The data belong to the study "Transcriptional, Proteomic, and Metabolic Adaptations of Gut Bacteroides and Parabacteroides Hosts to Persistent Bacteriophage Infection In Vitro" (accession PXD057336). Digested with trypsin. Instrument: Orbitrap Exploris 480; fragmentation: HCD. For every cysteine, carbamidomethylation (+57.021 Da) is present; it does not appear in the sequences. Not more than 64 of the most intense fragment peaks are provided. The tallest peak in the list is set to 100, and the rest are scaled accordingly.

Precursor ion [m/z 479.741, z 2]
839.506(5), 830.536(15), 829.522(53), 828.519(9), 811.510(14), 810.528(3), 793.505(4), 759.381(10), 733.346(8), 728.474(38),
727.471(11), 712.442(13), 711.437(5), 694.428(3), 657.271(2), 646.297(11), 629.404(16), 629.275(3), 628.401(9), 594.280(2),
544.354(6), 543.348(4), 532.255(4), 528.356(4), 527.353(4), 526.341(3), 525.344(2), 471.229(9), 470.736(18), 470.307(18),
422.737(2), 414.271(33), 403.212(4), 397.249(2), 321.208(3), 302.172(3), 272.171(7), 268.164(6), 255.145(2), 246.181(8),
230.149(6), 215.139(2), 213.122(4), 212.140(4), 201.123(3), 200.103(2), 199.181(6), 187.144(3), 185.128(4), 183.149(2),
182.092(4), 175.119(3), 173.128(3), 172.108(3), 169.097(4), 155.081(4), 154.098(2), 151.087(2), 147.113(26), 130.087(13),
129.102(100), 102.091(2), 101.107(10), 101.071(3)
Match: QALNEMPR (confidence 0.90)
Monoisotopic mass: 957.4702 Da
Share of listed intensity explained: 14%
Observed mass: 957.467 Da
Order not shown by the fragments: Q1-A2
Fragment assignments: 101.071 -> a1+, 172.108 -> a2+, 175.119 -> y1+, 182.092 -> b2-H2O+, 200.103 -> b2+, 255.145 -> y2-NH3+, 272.171 -> y2+, 403.212 -> y3+, 470.736 -> parent-H2O++, 471.229 -> parent-NH3++, 532.255 -> y4+, 629.275 -> y5-NH3+, 646.297 -> y5+, 759.381 -> y6+
Apparently also in the isolation window: KTVTIPAVK, charge 2, m/z 478.81; its peaks: 147.113 -> y1+, 230.149 -> b2+, 246.181 -> y2+, 414.271 -> y4+, 527.353 -> y5+, 543.348 -> b5+, 628.401 -> y6+, 711.437 -> b7+, 727.471 -> y7+, 828.519 -> y8+